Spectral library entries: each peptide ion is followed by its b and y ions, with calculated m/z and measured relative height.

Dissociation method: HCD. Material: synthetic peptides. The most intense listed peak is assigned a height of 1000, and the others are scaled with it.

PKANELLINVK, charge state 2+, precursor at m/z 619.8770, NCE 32
147.113 Th / 350 y1
226.155 Th / 660 b2
246.181 Th / 210 y2
297.192 Th / 240 b3
360.224 Th / 450 y3
383.727 Th / 20 b7^2+
411.235 Th / 40 b4
473.308 Th / 270 y4
497.290 Th / 80 b9^2+
540.278 Th / 100 b5
546.824 Th / 20 b10^2+
571.351 Th / 700 y10^2+
586.392 Th / 210 y5
653.362 Th / 150 b6
699.476 Th / 220 y6
766.446 Th / 280 b7
828.519 Th / 130 y7
879.530 Th / 230 b8
942.562 Th / 310 y8
993.573 Th / 230 b9
1013.599 Th / 1000 y9
1092.641 Th / 110 b10
1141.694 Th / 100 y10

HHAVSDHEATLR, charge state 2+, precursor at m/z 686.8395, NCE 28
175.119 Th / 40 y1
275.125 Th / 670 b2
346.162 Th / 60 b3
445.231 Th / 70 b4
460.288 Th / 50 y4
514.262 Th / 20 y9^2+
549.781 Th / 30 y10^2+
589.330 Th / 20 y5
618.310 Th / 1000 y11^2+
647.290 Th / 80 b6
726.389 Th / 160 y6
841.416 Th / 30 y7
928.448 Th / 160 y8
1027.517 Th / 190 y9
1098.554 Th / 800 y10
1235.613 Th / 60 y11

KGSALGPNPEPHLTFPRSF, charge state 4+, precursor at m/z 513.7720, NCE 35
166.086 Th / 420 y1
186.124 Th / 40 b2
253.118 Th / 70 y2
253.640 Th / 10 y4^2+
257.653 Th / 10 b6^2+
273.156 Th / 20 b3
306.179 Th / 20 b7^2+
327.174 Th / 20 y5^2+
344.193 Th / 240 b4
443.231 Th / 70 y11^3+
457.277 Th / 160 b5
502.769 Th / 220 y8^2+
506.272 Th / 240 y4
513.597 Th / 50 y13^3+
514.298 Th / 1000 b6
551.296 Th / 770 y9^2+
611.351 Th / 20 b7
615.817 Th / 20 y10^2+
653.341 Th / 160 y5
664.343 Th / 400 y11^2+
721.365 Th / 80 y12^2+
725.394 Th / 120 b8
754.388 Th / 410 y6
867.472 Th / 280 y7
1004.531 Th / 50 y8
1101.584 Th / 190 y9
1230.627 Th / 20 y10

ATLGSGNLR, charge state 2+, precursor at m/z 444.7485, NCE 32
173.092 Th / 150 b2
175.119 Th / 60 y1
288.203 Th / 20 y2
343.198 Th / 10 b4
402.246 Th / 10 y3
459.267 Th / 90 y4
546.299 Th / 230 y5
603.321 Th / 1000 y6
716.405 Th / 470 y7
817.453 Th / 20 y8

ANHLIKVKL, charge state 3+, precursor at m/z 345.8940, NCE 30
132.102 Th / 260 y1
186.087 Th / 120 b2
260.197 Th / 1000 y2
300.726 Th / 50 y5^2+
323.146 Th / 930 b3
357.268 Th / 50 y6^2+
359.265 Th / 400 y3
388.742 Th / 60 b7^2+
425.797 Th / 450 y7^2+
436.230 Th / 510 b4
482.819 Th / 240 y8^2+
487.360 Th / 490 y4
549.314 Th / 170 b5
600.444 Th / 250 y5
713.528 Th / 170 y6

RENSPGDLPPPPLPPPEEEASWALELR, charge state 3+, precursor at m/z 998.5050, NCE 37
175.119 Th / 70 y1
286.151 Th / 10 b2
288.203 Th / 150 y2
378.667 Th / 40 b7^2+
400.194 Th / 10 b3
417.246 Th / 30 y3
435.209 Th / 80 b8^2+
483.736 Th / 170 b9^2+
487.226 Th / 60 b4
530.330 Th / 30 y4
532.262 Th / 90 b10^2+
580.788 Th / 50 b11^2+
601.367 Th / 60 y5
629.315 Th / 30 b12^2+
641.300 Th / 20 b6
715.352 Th / 140 y12^2+
756.327 Th / 1000 b7
763.878 Th / 750 y13^2+
787.446 Th / 50 y6
812.404 Th / 250 y14^2+
869.411 Th / 470 b8
874.478 Th / 100 y7
945.515 Th / 120 y8
965.999 Th / 40 y17^2+
966.464 Th / 130 b9
1014.525 Th / 10 y18^2+
1063.517 Th / 40 b10
1074.558 Th / 90 y9
1160.569 Th / 10 b11
1203.600 Th / 110 y10
1205.618 Th / 10 y22^2+
1257.622 Th / 20 b12
1332.643 Th / 70 y11
1370.706 Th / 200 b13
1429.696 Th / 250 y12
1526.749 Th / 170 y13
1623.801 Th / 190 y14
1736.885 Th / 10 y15
1833.938 Th / 30 y16
1930.991 Th / 20 y17

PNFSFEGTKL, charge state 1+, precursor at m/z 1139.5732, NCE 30
212.103 Th / 1000 b2
260.197 Th / 210 y2
359.171 Th / 800 b3
361.245 Th / 80 y3
418.266 Th / 250 y4
446.203 Th / 500 b4
547.309 Th / 400 y5
593.272 Th / 260 b5
694.377 Th / 360 y6
722.314 Th / 570 b6
779.336 Th / 200 b7
781.409 Th / 350 y7
880.384 Th / 200 b8
928.477 Th / 290 y8
1008.479 Th / 500 b9
1042.520 Th / 240 y9

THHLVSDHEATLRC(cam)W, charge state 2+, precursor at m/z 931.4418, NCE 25
239.114 Th / 180 b2
365.128 Th / 20 y2
376.173 Th / 250 b3
489.257 Th / 170 b4
521.229 Th / 50 y3
588.325 Th / 170 b5
634.313 Th / 20 y4
675.357 Th / 30 b6
735.361 Th / 40 y5
743.859 Th / 20 y12^2+
749.381 Th / 80 b13^2+
790.384 Th / 150 b7
806.398 Th / 70 y6
812.388 Th / 1000 y13^2+
829.397 Th / 40 b14^2+
880.918 Th / 100 y14^2+
927.443 Th / 20 b8
935.440 Th / 50 y7
1056.486 Th / 40 b9
1072.499 Th / 220 y8
1127.523 Th / 30 b10
1187.526 Th / 60 y9
1274.558 Th / 240 y10
1373.627 Th / 170 y11
1486.711 Th / 120 y12
1623.770 Th / 50 y13

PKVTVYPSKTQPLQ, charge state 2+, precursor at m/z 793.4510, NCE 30
147.076 Th / 330 y1
226.155 Th / 710 b2
260.160 Th / 100 y2
325.223 Th / 520 b3
357.213 Th / 660 y3
426.271 Th / 170 b4
485.272 Th / 60 y4
525.340 Th / 460 b5
586.320 Th / 50 y5
615.348 Th / 50 b11^2+
663.874 Th / 60 b12^2+
688.403 Th / 560 b6
714.414 Th / 80 y6
720.417 Th / 250 b13^2+
785.456 Th / 40 b7
801.446 Th / 60 y7
898.499 Th / 1000 y8
1000.583 Th / 30 b9
1061.563 Th / 780 y9
1160.631 Th / 130 y10
1229.689 Th / 330 b11
1261.679 Th / 350 y11
1360.747 Th / 260 y12

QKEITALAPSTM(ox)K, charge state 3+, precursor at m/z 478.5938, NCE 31
147.113 Th / 330 y1
290.144 Th / 770 y5^2+
294.148 Th / 70 y2
325.663 Th / 70 y6^2+
336.190 Th / 40 b6^2+
392.732 Th / 60 b7^2+
395.196 Th / 90 y3
482.228 Th / 150 y4
579.281 Th / 1000 y5
600.335 Th / 30 b5
650.318 Th / 360 y6
653.358 Th / 200 y12^2+
671.372 Th / 260 b6
763.402 Th / 60 y7
784.456 Th / 80 b7
855.493 Th / 30 b8

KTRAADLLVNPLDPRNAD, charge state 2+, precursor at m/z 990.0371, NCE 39
386.251 Th / 20 b3
475.226 Th / 10 y4
528.325 Th / 10 b5
572.279 Th / 1000 y5
643.352 Th / 160 b6
756.436 Th / 10 b7
869.520 Th / 20 b8
968.589 Th / 10 b9
1082.632 Th / 30 b10
1407.795 Th / 110 b13